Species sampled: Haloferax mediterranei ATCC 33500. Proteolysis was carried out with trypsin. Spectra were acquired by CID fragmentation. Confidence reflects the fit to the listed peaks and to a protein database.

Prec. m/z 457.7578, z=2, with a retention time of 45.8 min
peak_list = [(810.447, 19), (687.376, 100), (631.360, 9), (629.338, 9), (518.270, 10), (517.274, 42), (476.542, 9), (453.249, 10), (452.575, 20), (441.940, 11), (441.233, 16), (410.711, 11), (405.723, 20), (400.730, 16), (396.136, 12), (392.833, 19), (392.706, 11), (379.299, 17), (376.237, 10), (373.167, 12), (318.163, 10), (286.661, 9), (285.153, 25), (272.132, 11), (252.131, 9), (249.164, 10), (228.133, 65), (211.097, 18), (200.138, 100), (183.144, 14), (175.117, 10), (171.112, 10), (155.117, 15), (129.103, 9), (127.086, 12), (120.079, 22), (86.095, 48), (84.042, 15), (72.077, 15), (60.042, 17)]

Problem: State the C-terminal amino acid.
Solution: Arginine, written R.

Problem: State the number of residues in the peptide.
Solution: It has 8 residues.

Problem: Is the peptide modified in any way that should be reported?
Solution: None to report.

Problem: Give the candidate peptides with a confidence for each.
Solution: {"NLGINIDR": "confident, 99%"}

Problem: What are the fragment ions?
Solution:
  175.12 y1+
  517.27 y4+
  687.38 y6+
  400.73 y7++
  228.13 b2+
  285.15 b3+
  272.13 y2-H2O+
  200.14 a2+
  171.11 LG internal
  86.10 immonium L/I

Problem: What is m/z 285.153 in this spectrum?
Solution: The signal at m/z 285.153 corresponds to b3+, namely the first 3 residues (NLG), charge 1+.

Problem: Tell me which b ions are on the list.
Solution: b2 and b3.

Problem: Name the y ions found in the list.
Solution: y1, y4, y6 and y7.

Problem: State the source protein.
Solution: Branched-chain amino acid ABC transporter permease (livH-9, I3RB77), residues 185 to 192.